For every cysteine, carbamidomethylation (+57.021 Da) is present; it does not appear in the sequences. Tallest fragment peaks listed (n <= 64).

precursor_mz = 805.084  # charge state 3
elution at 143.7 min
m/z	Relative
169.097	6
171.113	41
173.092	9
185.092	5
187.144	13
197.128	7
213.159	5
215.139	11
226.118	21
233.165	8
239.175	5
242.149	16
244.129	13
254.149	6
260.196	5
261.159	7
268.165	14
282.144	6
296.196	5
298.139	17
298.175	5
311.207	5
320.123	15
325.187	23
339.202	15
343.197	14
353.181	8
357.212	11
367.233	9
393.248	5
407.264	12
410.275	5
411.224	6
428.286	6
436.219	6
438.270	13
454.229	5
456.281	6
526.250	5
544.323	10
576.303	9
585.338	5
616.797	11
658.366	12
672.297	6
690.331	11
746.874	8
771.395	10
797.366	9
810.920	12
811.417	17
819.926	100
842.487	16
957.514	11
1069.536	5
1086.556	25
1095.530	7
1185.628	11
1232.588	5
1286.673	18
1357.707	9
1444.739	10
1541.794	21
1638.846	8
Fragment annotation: 260.196 (y2), 407.264 (y3), 544.323 (y4), 658.366 (y5), 842.487 (y7), 957.514 (y8), 1086.556 (y9), 1185.628 (y10), 1286.673 (y11), 1357.707 (y12), 1444.739 (y13), 1541.794 (y14), 771.395 (y14++), 1638.846 (y15), 819.926 (y15++), 171.113 (b2), 242.149 (b3), 343.197 (b4), 456.281 (b5), 1069.536 (y9-NH3), 810.920 (y15-H2O++), 811.417 (y15-NH3++), 325.187 (b4-H2O), 438.270 (b5-H2O), 585.338 (b6-H2O), 428.286 (a5), 173.092 (internal AT), 185.092 (internal PS), 187.144 (internal TL-CO), 197.128 (internal TL-H2O), 215.139 (internal TL), 226.118 (internal AAT-H2O), 233.165 (internal LF-CO), 244.129 (internal AAT), 261.159 (internal LF), 282.144 (internal PPS), 320.123 (internal FGD), 353.181 (internal PPSA), 357.212 (internal AATL), 454.229 (internal PPSAT)
Interpretation: VAATLFGDPPSATVEDALNHFLK
Match confidence: confident, 99%
Other candidates: none
Modifications: none; Chemical formula: C110H169N27O34; Bond coverage: 17 of 22; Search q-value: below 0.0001; Source protein: Regulator of microtubule dynamics protein 2 (LOC127379365, A0A8C4FA86); Residues: 326-348; Species: Dicentrarchus labrax; Residues the ladder does not order: V1-A2, F6-D8, A17-L18, L22-K23

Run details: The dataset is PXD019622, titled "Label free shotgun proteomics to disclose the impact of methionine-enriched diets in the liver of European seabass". Organism: Dicentrarchus labrax. Sample details: material: liver; time: 85 days of feeding. The proteins had been digested by trypsin. Instrument = Q Exactive.